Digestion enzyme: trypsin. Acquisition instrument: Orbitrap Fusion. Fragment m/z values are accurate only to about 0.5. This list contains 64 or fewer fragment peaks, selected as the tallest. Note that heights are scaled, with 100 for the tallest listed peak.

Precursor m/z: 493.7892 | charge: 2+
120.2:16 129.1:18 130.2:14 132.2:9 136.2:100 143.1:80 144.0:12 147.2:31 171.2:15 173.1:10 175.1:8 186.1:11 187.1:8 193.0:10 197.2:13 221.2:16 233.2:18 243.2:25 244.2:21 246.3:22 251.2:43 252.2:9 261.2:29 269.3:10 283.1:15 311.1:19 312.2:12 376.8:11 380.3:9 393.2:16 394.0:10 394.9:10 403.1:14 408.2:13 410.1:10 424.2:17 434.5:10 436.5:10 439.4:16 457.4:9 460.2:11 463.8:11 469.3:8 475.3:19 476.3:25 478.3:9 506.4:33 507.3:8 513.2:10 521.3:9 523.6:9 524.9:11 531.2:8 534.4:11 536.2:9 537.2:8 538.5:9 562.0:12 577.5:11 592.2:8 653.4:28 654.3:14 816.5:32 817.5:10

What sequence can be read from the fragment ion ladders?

The precursor, m/z 493.7892 with charge state 2+, has neutral mass 985.564 Da.

y series (read from the C-terminus; start 19.018, water plus a proton):
y1 147.2: +128.2 = K/Q
y2 246.3: +99.1 = V
y3 393.2: +146.9 = F
y4 506.4: +113.2 = L/I
y5 653.4: +147.0 = F
y6 816.5: +163.1 = Y
Remainder from the last y ion to MH+: 170.1 = a gap that fits A + V, or G + L/I (order open)

Combined: <170.1>YFLFV(K/Q). These steps give only the mass of each gap. Read L as L or I.

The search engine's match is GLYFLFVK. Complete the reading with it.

Gap 170.1 -> GL (170.106)
Calculated mass 985.564 Da; observed 985.564 Da.

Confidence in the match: almost certain
Marked peaks:
mz,ion
147.2,y1
246.3,y2
393.2,y3
506.4,y4
653.4,y5
816.5,y6
171.2,b2
129.1,y1-H2O
143.1,a2
120.2,immonium F
136.2,immonium Y
507.3,y4 M+1
654.3,y5 M+1
817.5,y6 M+1